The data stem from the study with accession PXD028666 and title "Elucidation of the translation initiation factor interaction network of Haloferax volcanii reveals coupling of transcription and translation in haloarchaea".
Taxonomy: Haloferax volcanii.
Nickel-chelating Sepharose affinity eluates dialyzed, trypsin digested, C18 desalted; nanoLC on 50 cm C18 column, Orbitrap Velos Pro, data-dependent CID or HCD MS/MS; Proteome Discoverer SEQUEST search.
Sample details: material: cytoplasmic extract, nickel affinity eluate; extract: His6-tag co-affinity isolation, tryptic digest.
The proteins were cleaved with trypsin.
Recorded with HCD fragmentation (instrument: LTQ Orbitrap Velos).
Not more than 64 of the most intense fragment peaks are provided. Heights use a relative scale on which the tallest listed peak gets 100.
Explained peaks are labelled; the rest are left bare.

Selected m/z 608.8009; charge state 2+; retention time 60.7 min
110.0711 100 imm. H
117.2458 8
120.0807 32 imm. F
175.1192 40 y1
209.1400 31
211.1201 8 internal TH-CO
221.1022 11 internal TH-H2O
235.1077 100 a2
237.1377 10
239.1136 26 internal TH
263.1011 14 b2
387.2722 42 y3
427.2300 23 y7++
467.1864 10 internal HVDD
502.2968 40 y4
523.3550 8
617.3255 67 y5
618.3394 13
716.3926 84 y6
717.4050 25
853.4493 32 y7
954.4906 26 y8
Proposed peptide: DFTHVDDIVR 99%
Calculated mass: 1215.5884 Da; Cleavages seen: 7 of 9